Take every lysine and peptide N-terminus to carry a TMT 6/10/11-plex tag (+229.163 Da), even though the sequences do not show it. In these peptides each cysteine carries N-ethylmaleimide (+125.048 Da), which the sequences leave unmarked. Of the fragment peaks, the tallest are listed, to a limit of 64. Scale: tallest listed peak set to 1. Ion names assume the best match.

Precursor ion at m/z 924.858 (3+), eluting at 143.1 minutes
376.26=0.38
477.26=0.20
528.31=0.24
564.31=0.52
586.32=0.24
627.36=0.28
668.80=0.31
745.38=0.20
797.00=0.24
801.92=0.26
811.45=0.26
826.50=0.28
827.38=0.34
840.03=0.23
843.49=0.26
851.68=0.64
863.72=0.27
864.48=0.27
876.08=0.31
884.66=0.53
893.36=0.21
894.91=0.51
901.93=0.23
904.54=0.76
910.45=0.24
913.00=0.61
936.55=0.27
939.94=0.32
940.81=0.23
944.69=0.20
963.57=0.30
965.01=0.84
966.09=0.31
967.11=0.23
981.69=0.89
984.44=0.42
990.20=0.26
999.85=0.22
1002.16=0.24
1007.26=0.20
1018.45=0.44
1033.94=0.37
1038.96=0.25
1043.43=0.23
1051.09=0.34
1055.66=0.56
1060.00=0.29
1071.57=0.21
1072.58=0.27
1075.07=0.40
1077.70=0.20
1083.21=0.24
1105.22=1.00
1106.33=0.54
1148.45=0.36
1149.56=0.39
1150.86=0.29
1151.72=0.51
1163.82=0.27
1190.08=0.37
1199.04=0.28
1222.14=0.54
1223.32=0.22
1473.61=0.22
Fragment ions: y1 +K (376.26); y2 +T (477.26); y3 +S (564.31); y5 +YV (826.50); y7 +SA (984.44); y8 +S (1071.57); b4 (627.36); b7 +PLV (936.55); b12^2 (745.38); b13^2 +L (801.92); b14^2 +V (851.68); b15^2 +S (894.91); b18^2 +SAY (1055.66); b19^2 +V (1105.22); b20^2 +S (1148.45); b21^2 +T (1199.04); b17-18^2 (965.01); b21-18^2 (1190.08)
Peptide matches:
1. VANLPLVSSTYDLVSSAYVSTK [very likely, 90%]
Mods: only the fixed ones | Molecular formula: C120[13C]8H208N26[15N]2O39 | Matched intensity: 34% | Backbone bonds with an ion: 11 of 21 | Protein: Perilipin-2 (Plin2, P43883) | Protein's organism: Mus musculus | Observed mass: 2771.552 Da | Stretches of unproven order: V1-L4, P5-V7, S8-D12, S16-A17

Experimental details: The sample is from Mus musculus. Peptides were produced with trypsin as the protease. Fragmentation was carried out by CID, with LTQ Orbitrap Velos as the instrument. Fragment m/z values are accurate only to about 0.5.